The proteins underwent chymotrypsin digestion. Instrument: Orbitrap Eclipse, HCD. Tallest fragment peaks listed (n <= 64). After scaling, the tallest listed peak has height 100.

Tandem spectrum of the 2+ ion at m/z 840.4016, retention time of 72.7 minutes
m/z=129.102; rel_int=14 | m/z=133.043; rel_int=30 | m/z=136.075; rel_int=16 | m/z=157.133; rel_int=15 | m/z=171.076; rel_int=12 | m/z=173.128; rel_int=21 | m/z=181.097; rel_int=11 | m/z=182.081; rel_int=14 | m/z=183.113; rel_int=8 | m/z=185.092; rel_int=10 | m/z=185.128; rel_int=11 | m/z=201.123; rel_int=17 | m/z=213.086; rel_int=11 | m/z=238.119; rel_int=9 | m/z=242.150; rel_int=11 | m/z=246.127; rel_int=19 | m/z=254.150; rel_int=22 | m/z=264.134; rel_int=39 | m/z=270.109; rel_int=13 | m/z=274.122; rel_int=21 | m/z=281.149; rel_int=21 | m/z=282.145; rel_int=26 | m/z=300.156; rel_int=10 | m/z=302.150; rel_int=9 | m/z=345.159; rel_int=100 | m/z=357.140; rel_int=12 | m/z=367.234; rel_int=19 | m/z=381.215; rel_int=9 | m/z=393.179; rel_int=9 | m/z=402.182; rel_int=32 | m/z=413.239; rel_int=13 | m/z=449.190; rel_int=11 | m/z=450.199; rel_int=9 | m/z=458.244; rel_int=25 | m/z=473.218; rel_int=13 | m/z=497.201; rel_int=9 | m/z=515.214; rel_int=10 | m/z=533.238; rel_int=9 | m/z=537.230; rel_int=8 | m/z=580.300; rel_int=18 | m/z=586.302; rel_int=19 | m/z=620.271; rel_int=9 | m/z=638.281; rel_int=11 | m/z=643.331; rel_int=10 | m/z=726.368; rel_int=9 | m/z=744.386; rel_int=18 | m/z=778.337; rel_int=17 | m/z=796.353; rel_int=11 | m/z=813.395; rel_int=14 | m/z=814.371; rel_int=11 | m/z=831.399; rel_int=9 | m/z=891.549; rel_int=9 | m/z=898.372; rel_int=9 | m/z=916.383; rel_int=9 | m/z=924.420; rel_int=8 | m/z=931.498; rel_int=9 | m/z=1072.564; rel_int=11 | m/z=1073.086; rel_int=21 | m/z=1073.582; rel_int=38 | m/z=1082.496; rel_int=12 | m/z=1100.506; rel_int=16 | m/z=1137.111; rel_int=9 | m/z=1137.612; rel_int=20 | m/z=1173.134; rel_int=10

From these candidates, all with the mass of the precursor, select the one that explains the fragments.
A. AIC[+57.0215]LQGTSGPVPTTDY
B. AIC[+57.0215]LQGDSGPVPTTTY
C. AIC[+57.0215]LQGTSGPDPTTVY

The answer is C. Matches (b and y ions) = 7 for A, 6 for B and 9 for C.

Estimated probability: 0.99
Peaks accounted for: y1 at 182.081 | y2 at 281.149 | y5 at 580.300 | b2 at 185.128 | b3 at 345.159 | b4 at 458.244 | b5 at 586.302 | b8 at 831.399 | b11 at 1100.506 | b7-H2O at 726.368 | b8-H2O at 813.395 | b8-NH3 at 814.371 | b11-H2O at 1082.496 | a2 at 157.133 | internal-GPD at 270.109 | internal-PTT-H2O at 282.145 | internal-PTT at 300.156 | internal-SGPD at 357.140 | internal-C[+57.0215]LQ at 402.182 | imm(C(cam)) at 133.043 | imm(Y) at 136.075